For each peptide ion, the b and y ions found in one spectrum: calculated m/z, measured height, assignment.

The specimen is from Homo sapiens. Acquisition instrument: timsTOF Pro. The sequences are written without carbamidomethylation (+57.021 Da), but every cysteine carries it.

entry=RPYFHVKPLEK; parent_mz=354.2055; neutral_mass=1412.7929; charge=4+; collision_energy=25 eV
Peak: 254.161 / 12.6 <b2>
Peak: 276.155 / 100.0 <y2>
Peak: 389.239 / 53.2 <y3>
Peak: 417.224 / 83.8 <b3>
Peak: 486.292 / 50.4 <y4>
Peak: 564.293 / 91.9 <b4>
Peak: 614.387 / 34.2 <y5>
Peak: 701.352 / 45.0 <b5>
Peak: 800.420 / 38.7 <b6>

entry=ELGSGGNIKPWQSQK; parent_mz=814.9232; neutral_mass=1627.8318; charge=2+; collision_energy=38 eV
Peak: 243.134 / 100.0 <b2>
Peak: 275.171 / 37.1 <y2>
Peak: 362.203 / 31.4 <y3>
Peak: 490.262 / 57.1 <y4>
Peak: 615.273 / 87.2 <b7>
Peak: 676.341 / 97.1 <y5>
Peak: 728.357 / 38.6 <b8>
Peak: 773.394 / 72.9 <y6>
Peak: 856.452 / 14.3 <b9>
Peak: 901.489 / 98.6 <y7>
Peak: 1139.584 / 40.0 <b11>
Peak: 1185.637 / 50.0 <y10>
Peak: 1242.659 / 15.7 <y11>
Peak: 1267.643 / 72.9 <b12>
Peak: 1386.712 / 15.7 <y13>

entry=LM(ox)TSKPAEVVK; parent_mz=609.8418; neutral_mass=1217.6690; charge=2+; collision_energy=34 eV
Peak: 246.181 / 54.2 <y2>
Peak: 261.127 / 70.8 <b2>
Peak: 362.174 / 47.2 <b3>
Peak: 474.292 / 100.0 <y4>
Peak: 642.382 / 95.8 <y6>
Peak: 745.391 / 51.4 <b7>
Peak: 770.477 / 38.9 <y7>
Peak: 857.509 / 83.3 <y8>
Peak: 874.434 / 58.3 <b8>
Peak: 958.557 / 77.8 <y9>
Peak: 973.502 / 81.9 <b9>
Peak: 1072.571 / 70.8 <b10>

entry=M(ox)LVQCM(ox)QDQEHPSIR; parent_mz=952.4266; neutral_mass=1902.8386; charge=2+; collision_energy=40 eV
Peak: 360.195 / 40.1 <b3>
Peak: 375.235 / 43.0 <y3>
Peak: 472.288 / 100.0 <y4>
Peak: 488.254 / 16.9 <b4>
Peak: 609.347 / 89.5 <y5>
Peak: 648.284 / 23.2 <b5>
Peak: 738.389 / 33.1 <y6>
Peak: 866.448 / 28.2 <y7>
Peak: 1038.405 / 8.5 <b8>
Peak: 1109.533 / 19.0 <y9>
Peak: 1166.464 / 21.1 <b9>
Peak: 1295.506 / 27.5 <b10>
Peak: 1643.726 / 26.0 <y13>

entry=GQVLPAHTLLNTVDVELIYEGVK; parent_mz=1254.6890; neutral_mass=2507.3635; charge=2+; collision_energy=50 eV
Peak: 285.156 / 81.2 <b3>
Peak: 398.240 / 30.3 <b4>
Peak: 432.245 / 42.8 <y4>
Peak: 566.330 / 24.1 <b6>
Peak: 595.309 / 100.0 <y5>
Peak: 703.389 / 40.2 <b7>
Peak: 821.477 / 79.4 <y7>
Peak: 917.520 / 58.9 <b9>
Peak: 1030.604 / 29.5 <b10>
Peak: 1049.588 / 28.6 <y9>
Peak: 1245.695 / 71.4 <b12>

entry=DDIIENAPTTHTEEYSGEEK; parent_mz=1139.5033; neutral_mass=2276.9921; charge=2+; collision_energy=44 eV
Peak: 276.155 / 100.0 <y2>
Peak: 344.145 / 60.0 <b3>
Peak: 405.198 / 48.0 <y3>
Peak: 457.229 / 68.0 <b4>
Peak: 462.219 / 65.3 <y4>
Peak: 549.251 / 33.3 <y5>
Peak: 586.272 / 77.3 <b5>
Peak: 700.315 / 34.7 <b6>
Peak: 712.315 / 30.7 <y6>
Peak: 771.352 / 56.0 <b7>
Peak: 1507.655 / 60.0 <y13>
Peak: 1692.735 / 52.0 <y15>